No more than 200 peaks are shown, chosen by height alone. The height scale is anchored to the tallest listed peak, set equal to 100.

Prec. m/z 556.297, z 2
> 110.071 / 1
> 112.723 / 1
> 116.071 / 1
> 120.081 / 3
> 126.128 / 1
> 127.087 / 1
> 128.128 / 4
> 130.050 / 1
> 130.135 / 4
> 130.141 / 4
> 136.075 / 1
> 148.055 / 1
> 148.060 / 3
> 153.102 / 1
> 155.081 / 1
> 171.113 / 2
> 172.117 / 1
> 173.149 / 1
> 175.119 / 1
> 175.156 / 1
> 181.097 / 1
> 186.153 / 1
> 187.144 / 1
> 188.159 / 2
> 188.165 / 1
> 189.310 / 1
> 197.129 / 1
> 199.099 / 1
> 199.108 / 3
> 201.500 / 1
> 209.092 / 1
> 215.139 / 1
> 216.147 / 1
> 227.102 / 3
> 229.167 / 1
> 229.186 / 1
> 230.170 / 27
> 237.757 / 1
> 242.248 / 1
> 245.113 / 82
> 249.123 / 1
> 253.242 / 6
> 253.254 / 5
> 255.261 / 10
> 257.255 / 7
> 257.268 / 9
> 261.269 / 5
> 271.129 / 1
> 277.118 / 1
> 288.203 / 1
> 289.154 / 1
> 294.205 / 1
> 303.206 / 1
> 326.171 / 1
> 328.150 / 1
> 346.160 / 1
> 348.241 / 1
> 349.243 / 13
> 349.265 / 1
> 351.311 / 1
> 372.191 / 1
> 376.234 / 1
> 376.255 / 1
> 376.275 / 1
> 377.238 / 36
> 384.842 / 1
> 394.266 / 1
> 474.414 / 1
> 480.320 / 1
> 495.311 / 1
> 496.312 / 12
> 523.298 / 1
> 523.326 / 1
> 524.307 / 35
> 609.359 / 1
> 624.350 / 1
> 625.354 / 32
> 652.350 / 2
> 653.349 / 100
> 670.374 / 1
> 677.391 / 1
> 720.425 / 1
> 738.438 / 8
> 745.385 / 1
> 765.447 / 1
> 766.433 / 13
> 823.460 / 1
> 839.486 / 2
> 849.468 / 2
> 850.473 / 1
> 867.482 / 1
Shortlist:
1. (+229.16)-FFELTPE - uncertain, 50%
2. (+229.16)-FFEITPE - uncertain, 50%
Observed mass: 1110.579 Da
Fragment annotation under the best match:
148.060: y1
245.113: y2
346.160: y3
377.238: b1
524.307: b2
653.349: b3
766.433: b4
867.482: b5
130.050: y1-H2O
227.102: y2-H2O
328.150: y3-H2O
849.468: b5-H2O
349.243: a1
496.312: a2
625.354: a3
738.438: a4
839.486: a5
171.113: int(TP-CO)
181.097: int(TP-H2O)
187.144: int(LT-CO)
197.129: int(LT-H2O)
199.108: int(TP)
215.139: int(LT)
249.123: int(FE-CO)
277.118: int(FE)
120.081: F immonium
230.170: intact tag
126.128: tag reporter
128.128: tag reporter
130.135: tag reporter
130.141: tag reporter
172.117: int(TP-CO) M+1
850.473: b5-H2O M+1

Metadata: The sample was taken from Lathyrus oleraceus subsp. oleraceus. The sample: material: seed protein isolate. Protease for the digest: trypsin. What were the spectra measured on? Q Exactive.